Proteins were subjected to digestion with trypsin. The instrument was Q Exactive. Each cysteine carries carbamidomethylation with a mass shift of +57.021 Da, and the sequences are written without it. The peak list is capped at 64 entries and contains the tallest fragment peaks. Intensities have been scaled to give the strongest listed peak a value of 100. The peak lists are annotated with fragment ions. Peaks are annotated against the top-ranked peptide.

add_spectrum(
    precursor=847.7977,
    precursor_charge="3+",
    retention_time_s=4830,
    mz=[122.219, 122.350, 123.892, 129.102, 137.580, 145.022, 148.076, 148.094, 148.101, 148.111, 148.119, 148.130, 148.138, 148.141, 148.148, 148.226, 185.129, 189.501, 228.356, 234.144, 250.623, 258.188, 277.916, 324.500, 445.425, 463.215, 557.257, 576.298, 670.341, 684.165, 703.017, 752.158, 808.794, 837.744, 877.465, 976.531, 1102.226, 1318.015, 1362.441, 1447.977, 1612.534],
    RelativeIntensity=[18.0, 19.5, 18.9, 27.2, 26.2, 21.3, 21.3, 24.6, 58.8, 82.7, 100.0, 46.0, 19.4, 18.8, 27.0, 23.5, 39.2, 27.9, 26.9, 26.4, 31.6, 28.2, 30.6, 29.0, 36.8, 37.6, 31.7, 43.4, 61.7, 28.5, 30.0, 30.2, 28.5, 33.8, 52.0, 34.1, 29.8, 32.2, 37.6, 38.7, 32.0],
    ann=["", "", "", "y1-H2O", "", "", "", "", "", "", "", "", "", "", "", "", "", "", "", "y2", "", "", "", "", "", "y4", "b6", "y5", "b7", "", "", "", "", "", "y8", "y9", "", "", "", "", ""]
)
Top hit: AAVEEGIISGGGIALLNVSTILNDSK, 0.90
Modifications: none; Chemical formula: C110H189N29O39; Calculated mass: 2540.3697 Da; Precursor error: +0.6 ppm; Share of listed intensity explained: 22%; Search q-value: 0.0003